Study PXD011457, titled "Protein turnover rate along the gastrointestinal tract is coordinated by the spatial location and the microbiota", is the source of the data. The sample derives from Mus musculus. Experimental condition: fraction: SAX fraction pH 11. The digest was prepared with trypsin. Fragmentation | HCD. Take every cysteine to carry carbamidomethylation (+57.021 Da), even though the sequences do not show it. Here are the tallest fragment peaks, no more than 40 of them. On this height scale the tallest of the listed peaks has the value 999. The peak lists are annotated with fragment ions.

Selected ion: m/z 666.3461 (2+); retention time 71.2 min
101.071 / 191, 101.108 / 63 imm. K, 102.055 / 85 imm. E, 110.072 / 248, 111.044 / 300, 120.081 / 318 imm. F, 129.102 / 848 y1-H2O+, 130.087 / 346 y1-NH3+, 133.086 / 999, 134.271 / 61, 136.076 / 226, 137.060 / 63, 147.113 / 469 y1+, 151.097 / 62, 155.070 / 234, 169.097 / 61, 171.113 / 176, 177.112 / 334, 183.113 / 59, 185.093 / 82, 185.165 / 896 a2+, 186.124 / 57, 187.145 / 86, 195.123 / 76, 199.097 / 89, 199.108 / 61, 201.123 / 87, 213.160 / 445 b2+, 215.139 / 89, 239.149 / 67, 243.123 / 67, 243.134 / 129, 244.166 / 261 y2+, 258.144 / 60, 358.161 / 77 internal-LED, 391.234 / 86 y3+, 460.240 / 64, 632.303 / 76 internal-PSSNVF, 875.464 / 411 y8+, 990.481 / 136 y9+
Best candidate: VLEDPSSNVFPK, firm
Formula: C60H94N14O20
Calculated monoisotopic mass: 1330.6769 Da
Matched intensity: 53%
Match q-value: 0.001
Organism: Mus musculus